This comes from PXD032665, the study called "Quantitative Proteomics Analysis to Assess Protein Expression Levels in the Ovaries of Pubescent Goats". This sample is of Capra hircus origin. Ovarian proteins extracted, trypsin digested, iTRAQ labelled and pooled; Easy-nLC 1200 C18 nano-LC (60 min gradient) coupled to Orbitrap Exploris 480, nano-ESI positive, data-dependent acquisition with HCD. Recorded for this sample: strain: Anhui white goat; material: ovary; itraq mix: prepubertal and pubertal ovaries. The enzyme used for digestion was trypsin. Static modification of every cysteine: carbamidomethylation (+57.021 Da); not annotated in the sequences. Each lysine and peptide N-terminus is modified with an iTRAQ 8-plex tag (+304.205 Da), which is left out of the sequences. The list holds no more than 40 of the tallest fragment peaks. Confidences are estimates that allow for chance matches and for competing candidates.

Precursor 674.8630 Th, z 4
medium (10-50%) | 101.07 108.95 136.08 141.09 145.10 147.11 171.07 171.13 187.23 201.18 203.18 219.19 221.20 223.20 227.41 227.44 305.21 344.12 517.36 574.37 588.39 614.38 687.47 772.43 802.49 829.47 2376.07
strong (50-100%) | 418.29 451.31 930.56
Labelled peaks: 101.07 is immonium Q; 136.08 is immonium Y; 305.21 is whole tag; 418.29 is b_1; 451.31 is y_1; 517.36 is b_2; 574.37 is b_3; 614.38 is y_2; 687.47 is b_4; 772.43 is y_4; 802.49 is b_5; 829.47 is y_5; 930.56 is b_6
First choice: IVGLDQVTGMTETAFGSAYK (0.90)
Calculated monoisotopic mass: 2695.4352 Da; Intensity explained: 60%; Bonds covered: 10 of 19; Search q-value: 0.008; Precursor neutral mass: 2695.423 Da; Order not fixed by the main ion series: V7-F15, S17-A18